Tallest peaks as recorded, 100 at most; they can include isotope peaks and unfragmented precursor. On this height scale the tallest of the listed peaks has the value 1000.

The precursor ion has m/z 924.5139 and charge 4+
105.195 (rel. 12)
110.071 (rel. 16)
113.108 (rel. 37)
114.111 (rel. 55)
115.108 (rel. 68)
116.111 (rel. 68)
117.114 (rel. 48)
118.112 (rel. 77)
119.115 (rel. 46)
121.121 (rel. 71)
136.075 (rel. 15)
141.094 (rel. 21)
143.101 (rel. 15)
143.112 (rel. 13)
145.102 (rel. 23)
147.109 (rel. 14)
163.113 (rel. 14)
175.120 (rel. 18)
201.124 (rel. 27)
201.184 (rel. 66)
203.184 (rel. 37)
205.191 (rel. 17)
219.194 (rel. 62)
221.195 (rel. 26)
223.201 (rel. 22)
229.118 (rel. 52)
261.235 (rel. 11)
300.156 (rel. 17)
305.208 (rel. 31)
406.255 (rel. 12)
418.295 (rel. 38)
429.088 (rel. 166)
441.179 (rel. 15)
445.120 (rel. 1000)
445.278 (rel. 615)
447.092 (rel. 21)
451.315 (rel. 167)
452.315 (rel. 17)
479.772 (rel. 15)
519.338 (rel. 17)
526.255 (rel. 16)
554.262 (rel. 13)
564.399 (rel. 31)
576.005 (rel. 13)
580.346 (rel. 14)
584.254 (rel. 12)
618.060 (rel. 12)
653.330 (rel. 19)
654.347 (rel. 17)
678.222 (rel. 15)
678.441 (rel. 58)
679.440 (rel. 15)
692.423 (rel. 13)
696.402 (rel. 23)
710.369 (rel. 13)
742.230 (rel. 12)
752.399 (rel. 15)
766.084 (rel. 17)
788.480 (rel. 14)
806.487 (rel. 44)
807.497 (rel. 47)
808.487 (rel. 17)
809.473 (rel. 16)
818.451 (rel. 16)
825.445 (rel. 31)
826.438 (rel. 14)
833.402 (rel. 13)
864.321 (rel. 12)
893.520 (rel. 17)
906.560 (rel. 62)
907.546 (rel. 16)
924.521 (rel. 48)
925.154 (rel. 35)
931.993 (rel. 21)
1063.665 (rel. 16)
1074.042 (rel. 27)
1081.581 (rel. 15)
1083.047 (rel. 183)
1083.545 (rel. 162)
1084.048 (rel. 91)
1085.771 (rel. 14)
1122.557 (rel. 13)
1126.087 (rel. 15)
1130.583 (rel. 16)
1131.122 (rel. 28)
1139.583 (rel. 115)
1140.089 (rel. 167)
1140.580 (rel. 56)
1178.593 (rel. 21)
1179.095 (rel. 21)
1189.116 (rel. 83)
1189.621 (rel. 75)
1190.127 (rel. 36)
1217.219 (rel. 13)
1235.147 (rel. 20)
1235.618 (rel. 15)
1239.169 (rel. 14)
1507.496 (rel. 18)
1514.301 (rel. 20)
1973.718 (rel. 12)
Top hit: [iTRAQ8plex]-TLSSLSTSTDAASVVHSTDLVVEAIVENLK[iTRAQ8plex] 90%
Error: +3.4 ppm
Share of listed intensity explained: 38%
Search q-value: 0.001
Neutral mass: 3694.026 Da
Order not shown by the fragments: S3-L5, T7-D19, V22-E27
What each peak is: 110.071 immonium H, 113.108 tag reporter, 114.111 tag reporter, 115.108 tag reporter, 116.111 tag reporter, 117.114 tag reporter, 118.112 tag reporter, 119.115 tag reporter, 121.121 tag reporter, 300.156 int VEA, 305.208 whole tag, 406.255 b1, 451.315 y1, 452.315 y1 isotope, 519.338 b2, 564.399 y2, 678.441 y3, 679.440 y3 isotope, 788.480 b5-H2O, 806.487 b5, 893.520 b6, 1074.042 b19-H2O++, 1083.047 b19++, 1083.545 b19++ isotope, 1084.048 b19++ 2nd isotope, 1130.583 b20-H2O++, 1139.583 b20++, 1140.089 b20++ isotope, 1140.580 b20++ 2nd isotope, 1189.116 b21++, 1189.621 b21++ isotope, 1190.127 b21++ 2nd isotope

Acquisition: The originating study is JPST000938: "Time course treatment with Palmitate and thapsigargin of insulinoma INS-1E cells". The sample under study is from Rattus rattus. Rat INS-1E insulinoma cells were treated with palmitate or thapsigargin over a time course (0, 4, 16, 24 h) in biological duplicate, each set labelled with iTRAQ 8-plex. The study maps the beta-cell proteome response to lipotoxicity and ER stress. Recorded for this sample: material: INS-1E insulinoma cells; strain: INS-1E. The proteins underwent trypsin digestion. Instrument: LTQ Orbitrap Velos; fragmentation: HCD.